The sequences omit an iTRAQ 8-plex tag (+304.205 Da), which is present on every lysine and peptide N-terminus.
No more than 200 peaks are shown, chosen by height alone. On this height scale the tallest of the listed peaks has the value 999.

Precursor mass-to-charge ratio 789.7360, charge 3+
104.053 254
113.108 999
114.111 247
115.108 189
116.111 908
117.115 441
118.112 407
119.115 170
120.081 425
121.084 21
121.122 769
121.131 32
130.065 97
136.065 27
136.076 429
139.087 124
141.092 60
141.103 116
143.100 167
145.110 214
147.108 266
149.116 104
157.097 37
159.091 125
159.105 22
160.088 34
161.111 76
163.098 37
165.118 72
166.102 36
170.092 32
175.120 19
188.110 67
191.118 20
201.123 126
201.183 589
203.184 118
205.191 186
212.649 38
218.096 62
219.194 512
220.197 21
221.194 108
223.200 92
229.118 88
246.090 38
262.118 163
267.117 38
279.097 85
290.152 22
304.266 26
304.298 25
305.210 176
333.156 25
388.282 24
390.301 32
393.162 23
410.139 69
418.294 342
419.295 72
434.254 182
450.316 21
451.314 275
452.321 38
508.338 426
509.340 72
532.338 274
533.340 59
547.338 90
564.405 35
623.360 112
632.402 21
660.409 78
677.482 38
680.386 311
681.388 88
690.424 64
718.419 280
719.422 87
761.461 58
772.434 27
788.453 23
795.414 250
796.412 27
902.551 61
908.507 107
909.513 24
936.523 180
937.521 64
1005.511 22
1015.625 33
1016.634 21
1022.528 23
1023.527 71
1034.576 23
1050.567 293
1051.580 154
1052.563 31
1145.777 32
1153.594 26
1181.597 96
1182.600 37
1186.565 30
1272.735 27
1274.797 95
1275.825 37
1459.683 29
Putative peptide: LNWAFNMYDLDGDGK
Confidence: very strong, 99%
Calculated mass: 2366.1826 Da
Mass error: +1.5 ppm
Intensity explained: 65%
Bond coverage: 13 of 14
Neutral mass: 2366.186 Da
Peaks accounted for:
y1: 451.31
y2: 508.34
y3: 623.36
y4: 680.39
y5: 795.41
y6: 908.51
y7: 1023.53
b1: 418.29
b2: 532.34
b3: 718.42
b5: 936.52
b6: 1050.57
b7: 1181.60
b9: 1459.68
y7-H2O: 1005.51
b4-NH3: 772.43
a1: 390.30
a3: 690.42
int. DL-CO: 201.12
int. NM-CO: 218.10
int. DL: 229.12
int. NM: 246.09
int. FN: 262.12
int. YD: 279.10
int. AFN: 333.16
int. MYD: 410.14
immonium M: 104.05
immonium Y: 136.08
immonium W: 159.09
intact tag: 305.21
reporter ion: 113.11
reporter ion: 114.11
reporter ion: 115.11
reporter ion: 116.11
reporter ion: 117.12
reporter ion: 118.11
reporter ion: 119.12
reporter ion: 121.12
b1 M+1: 419.30
y1 M+1: 452.32
y2 M+1: 509.34
b2 M+1: 533.34
y4 M+1: 681.39
b3 M+1: 719.42
y5 M+1: 796.41
y6 M+1: 909.51
b5 M+1: 937.52
b7 M+1: 1182.60

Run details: In terms of species, the sample is from Acanthochromis polyacanthus. Sample details: material: whole brain; time: juvenile, 5 weeks old; extract: protein, tryptic peptides, SCX fractionated; mixed channels: control and elevated CO2 (short-term, long-term, inter-generational) for sensitive and tolerant parental phenotypes. The peptides result from digestion with trypsin. Data acquired on Q Exactive HF.